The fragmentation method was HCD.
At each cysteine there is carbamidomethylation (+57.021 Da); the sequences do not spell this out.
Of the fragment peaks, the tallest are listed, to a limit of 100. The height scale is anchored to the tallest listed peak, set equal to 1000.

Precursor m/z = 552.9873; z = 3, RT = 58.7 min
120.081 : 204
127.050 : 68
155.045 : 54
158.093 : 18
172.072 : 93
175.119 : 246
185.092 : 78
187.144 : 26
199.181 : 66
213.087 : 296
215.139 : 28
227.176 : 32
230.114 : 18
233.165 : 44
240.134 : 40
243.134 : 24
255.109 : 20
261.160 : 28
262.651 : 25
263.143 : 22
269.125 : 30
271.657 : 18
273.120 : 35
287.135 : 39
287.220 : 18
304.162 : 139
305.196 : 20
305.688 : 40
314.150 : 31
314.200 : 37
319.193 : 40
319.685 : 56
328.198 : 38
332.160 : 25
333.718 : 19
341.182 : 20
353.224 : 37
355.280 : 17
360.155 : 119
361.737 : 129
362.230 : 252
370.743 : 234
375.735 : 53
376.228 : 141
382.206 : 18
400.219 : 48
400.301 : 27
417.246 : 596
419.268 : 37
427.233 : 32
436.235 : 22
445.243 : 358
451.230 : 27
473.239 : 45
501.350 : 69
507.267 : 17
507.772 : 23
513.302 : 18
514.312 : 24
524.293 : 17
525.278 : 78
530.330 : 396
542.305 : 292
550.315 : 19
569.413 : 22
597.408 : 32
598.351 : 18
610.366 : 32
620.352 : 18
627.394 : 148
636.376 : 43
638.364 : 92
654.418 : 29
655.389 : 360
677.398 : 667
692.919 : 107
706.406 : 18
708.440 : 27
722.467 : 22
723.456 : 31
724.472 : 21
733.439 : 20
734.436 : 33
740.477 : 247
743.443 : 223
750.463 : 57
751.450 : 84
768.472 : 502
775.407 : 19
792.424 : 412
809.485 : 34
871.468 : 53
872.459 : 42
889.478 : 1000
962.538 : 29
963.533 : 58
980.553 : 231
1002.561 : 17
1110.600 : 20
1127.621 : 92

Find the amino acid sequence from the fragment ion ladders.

The precursor, m/z 552.9873 with charge state 3+, has neutral mass 1655.940 Da.

y ions: C-terminus first, starting mass water plus a proton (19.018):
y1 175.119: +156.101 = R
y2 304.162: +129.043 = E
y3 417.246: +113.084 = L/I
y4 530.330: +113.084 = L/I
y5 677.398: +147.068 = F
y6 792.424: +115.026 = D
y7 889.478: +97.054 = P
y8 1002.561: +113.083 = L/I
From: last y ion; to: whole peptide (MH+); difference: 654.39 = an unresolved gap

b ladder, read from the N-terminal end, beginning with a proton (1.007):
b? 542.305: +541.298 = an unresolved gap
b? 655.389: +113.084 = L/I
b? 768.472: +113.083 = L/I
b? 980.553: +212.081 = a gap consistent with D + P
b? 1127.621: +147.068 = F

Partial sequence: (541.298 Da)LLPDFLLER. L is written for L/I.

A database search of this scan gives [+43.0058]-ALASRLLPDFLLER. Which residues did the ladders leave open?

- [+43.0058]-ALASR: calculated 541.297, observed 541.298
Whole peptide: calculated 1655.936 Da, measured 1655.940.

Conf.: 99%
Ions assigned: 120.081 (immonium F); 158.093 (y1-NH3+); 175.119 (y1+); 185.092 (internal PD-CO); 199.181 (internal LL-CO); 213.087 (internal PD); 215.139 (internal LE-CO); 227.176 (internal LL); 233.165 (internal FL-CO); 243.134 (internal LE); 261.160 (internal FL); 262.651 (b5-H2O++); 263.143 (b5-NH3++); 271.657 (b5++); 287.135 (y2-NH3+); 304.162 (y2+); 319.193 (b6-H2O++); 319.685 (b6-NH3++); 328.198 (b6++); 360.155 (internal PDF); 375.735 (b7-H2O++); 376.228 (b7-NH3++); 400.219 (y3-NH3+); 417.246 (y3+); 436.235 (y7-H2O++); 445.243 (y7++); 473.239 (internal LPDF); 513.302 (y4-NH3+); 514.312 (a5+); 524.293 (b5-H2O+); 525.278 (b5-NH3+); 530.330 (y4+); 542.305 (b5+); 627.394 (a6+); 636.376 (y10++); 638.364 (b6-NH3+); 655.389 (b6+); 677.398 (y5+); 706.406 (y12-H2O++); 740.477 (a7+); 750.463 (b7-H2O+); 751.450 (b7-NH3+); 768.472 (b7+); 792.424 (y6+); 871.468 (y7-H2O+); 872.459 (y7-NH3+); 889.478 (y7+); 962.538 (b9-H2O+); 963.533 (b9-NH3+); 980.553 (b9+); 1002.561 (y8+); 1110.600 (b10-NH3+); 1127.621 (b10+)